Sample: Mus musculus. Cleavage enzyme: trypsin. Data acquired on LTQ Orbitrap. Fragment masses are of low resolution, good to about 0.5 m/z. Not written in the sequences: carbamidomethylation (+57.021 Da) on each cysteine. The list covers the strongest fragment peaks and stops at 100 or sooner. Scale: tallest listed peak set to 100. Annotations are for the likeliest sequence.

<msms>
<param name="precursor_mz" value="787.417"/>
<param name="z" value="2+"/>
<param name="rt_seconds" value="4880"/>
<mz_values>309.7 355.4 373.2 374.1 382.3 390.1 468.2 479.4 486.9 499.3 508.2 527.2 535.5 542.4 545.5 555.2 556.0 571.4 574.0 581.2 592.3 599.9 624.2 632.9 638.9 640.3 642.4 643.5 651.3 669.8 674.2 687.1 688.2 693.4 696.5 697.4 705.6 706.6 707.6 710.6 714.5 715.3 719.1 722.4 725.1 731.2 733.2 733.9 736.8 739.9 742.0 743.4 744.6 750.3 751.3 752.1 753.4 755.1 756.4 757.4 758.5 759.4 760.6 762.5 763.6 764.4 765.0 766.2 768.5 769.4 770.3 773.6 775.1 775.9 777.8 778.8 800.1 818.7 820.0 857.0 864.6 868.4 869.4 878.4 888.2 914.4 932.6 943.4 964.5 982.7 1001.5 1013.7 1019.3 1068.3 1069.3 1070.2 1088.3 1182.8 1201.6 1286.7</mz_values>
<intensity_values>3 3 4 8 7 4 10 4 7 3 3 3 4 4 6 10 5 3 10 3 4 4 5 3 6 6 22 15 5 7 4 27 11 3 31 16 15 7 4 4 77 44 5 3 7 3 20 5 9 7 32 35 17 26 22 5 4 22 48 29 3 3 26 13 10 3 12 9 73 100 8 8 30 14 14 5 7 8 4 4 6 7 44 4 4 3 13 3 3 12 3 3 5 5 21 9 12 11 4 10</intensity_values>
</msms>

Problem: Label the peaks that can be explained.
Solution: 355.4 (y3 +TTK(+6)); 468.2 (y4 +I); 555.2 (y5 +S); 642.4 (y6 +S); 756.4 (y7 +N); 869.4 (y8 +I); 982.7 (y9 +I); 1182.8 (y11 +LS); 592.3 (b5); 932.6 (b8 +IIN); 964.5 (y9-H2O); 374.1 (b3-H2O); 574.0 (b5-H2O); 687.1 (b6-H2O); 914.4 (b8-H2O); 1001.5 (b9-H2O); 1201.6 (b11-H2O); 688.2 (b6-H2O isotope); 757.4 (y7 isotope)

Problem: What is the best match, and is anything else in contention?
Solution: EMMLSIINSSITTK(+6) (confident)